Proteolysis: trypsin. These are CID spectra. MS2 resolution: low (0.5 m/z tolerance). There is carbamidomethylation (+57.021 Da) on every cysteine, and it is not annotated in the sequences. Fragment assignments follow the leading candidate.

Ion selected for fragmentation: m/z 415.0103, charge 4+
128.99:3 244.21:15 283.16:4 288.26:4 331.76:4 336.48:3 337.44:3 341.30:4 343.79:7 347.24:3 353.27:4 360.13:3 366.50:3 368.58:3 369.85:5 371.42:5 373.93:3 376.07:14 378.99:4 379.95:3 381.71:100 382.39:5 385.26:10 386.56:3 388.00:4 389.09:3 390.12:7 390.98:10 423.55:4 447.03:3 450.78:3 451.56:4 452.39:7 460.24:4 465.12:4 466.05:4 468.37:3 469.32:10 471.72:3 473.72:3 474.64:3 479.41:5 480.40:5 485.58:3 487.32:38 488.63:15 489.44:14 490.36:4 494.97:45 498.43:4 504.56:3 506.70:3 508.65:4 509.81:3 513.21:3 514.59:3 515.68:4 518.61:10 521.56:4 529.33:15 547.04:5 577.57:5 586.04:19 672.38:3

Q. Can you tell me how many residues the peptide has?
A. Number of residues: 16.

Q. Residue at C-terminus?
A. Lysine [K].

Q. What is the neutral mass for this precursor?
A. Multiplying (m/z − 1.00728) by 4 gives a neutral mass of 1656.012 Da.

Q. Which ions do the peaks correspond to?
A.
487.32: y5
586.04: b11++
244.21: y5++
529.33: b10++
469.32: y5-H2O
468.37: b4

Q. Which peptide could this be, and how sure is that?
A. NKKPPPAKPVIPTAAK
How sure: confident

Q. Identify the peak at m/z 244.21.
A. The signal at m/z 244.21 is annotated y5++: the last 5 residues (PTAAK), charge 2+.

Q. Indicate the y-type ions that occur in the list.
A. y5.